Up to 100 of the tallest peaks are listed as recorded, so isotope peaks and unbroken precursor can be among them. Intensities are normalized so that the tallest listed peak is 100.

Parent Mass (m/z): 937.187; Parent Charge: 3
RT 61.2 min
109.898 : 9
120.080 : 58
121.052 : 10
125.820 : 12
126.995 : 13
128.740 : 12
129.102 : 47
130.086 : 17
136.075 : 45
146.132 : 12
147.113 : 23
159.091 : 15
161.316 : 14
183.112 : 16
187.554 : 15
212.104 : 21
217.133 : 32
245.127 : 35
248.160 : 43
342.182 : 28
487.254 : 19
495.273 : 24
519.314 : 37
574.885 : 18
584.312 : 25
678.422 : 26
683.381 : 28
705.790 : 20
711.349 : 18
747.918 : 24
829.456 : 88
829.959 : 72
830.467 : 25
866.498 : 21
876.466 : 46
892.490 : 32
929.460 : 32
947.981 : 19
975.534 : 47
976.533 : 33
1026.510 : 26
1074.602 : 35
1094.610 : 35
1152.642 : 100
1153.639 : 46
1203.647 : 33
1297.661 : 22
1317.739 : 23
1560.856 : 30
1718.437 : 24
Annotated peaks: 147.113 -> y1 +K; 248.160 -> y2 +T; 519.314 -> y5 +TGI; 876.466 -> y8 +EDI; 975.534 -> y9 +V; 1074.602 -> y10 +V; 1203.647 -> y11 +E; 1560.856 -> y14 +PFI; 829.456 -> y15++ +P; 892.490 -> b8; 1152.642 -> b10 +IF; 130.086 -> y1-NH3; 129.102 -> a2; 217.133 -> internal FP-CO; 245.127 -> internal FP; 342.182 -> internal FPP; 487.254 -> internal PFIE; 584.312 -> internal PPFIE; 683.381 -> internal PPFIEV; 120.080 -> imm. F; 829.959 -> y15++ isotope; 830.467 -> y15++ 2nd isotope; 976.533 -> y9 isotope; 1153.639 -> b10 isotope
Peptide matches:
  GVIKHEDIIFPPFIEVVEDITGITK, highly likely
Mods: none; Calculated monoisotopic mass: 2808.5313 Da; Explained intensity: 65%; Bonds covered: 10 of 24; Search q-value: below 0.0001; Residues whose order the peaks leave open: G1-I8, I9-F10, P12-I14, E18-I20, T21-I23

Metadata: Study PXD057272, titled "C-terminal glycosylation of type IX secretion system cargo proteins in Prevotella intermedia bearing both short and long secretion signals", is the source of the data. The sample was taken from Prevotella intermedia ATCC 25611 = DSM 20706. The peptides come from proteins digested with trypsin. The instrument was Orbitrap Fusion Lumos.